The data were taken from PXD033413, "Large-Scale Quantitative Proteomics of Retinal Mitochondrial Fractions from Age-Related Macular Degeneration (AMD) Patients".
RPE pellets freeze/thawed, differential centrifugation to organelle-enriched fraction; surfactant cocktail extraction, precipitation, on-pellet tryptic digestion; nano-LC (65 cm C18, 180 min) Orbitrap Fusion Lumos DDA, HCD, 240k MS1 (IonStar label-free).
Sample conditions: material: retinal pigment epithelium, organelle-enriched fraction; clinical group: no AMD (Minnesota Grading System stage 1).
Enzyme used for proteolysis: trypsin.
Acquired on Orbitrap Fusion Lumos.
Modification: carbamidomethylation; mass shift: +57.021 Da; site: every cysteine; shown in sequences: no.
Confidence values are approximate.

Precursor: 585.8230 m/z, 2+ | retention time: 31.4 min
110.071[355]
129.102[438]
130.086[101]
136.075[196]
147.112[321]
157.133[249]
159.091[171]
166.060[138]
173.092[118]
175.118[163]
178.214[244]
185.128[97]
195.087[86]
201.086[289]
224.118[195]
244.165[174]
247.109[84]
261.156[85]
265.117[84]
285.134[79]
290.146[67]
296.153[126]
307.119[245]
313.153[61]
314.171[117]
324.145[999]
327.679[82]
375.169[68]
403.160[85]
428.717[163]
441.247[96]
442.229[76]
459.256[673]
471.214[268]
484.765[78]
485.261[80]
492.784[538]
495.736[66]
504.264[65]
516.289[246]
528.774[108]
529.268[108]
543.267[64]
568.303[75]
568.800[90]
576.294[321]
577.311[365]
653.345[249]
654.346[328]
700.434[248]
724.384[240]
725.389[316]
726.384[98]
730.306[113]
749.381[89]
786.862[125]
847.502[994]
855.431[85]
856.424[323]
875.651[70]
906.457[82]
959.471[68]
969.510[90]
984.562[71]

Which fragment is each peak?
- 110.071: imm H
- 129.102: y(1)-H2O
- 130.086: y(1)-NH3
- 147.112: y(1)
- 159.091: imm W
- 261.156: y(2)
- 285.134: internal HF
- 296.153: a(2)
- 313.153: internal PTN
- 324.145: b(2)
- 441.247: y(4)-H2O
- 442.229: y(4)-NH3
- 459.256: y(4)
- 471.214: b(3)
- 492.784: y(8)++
- 577.311: prec-NH3++
- 700.434: y(6)
- 847.502: y(7)
- 984.562: y(8)

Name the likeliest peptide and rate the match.
WHFIKPTNK
Assignment confidence: high

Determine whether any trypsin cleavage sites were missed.
No, none.

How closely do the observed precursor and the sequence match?
Since the calculated m/z is 585.8246, the error works out to -2.7 ppm.

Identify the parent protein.
RELT-like protein 1 (RELL1, Q8IUW5), residues 200 to 208.

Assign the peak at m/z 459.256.
The signal at m/z 459.256 corresponds to y(4), namely the last 4 residues (PTNK), charge 1+.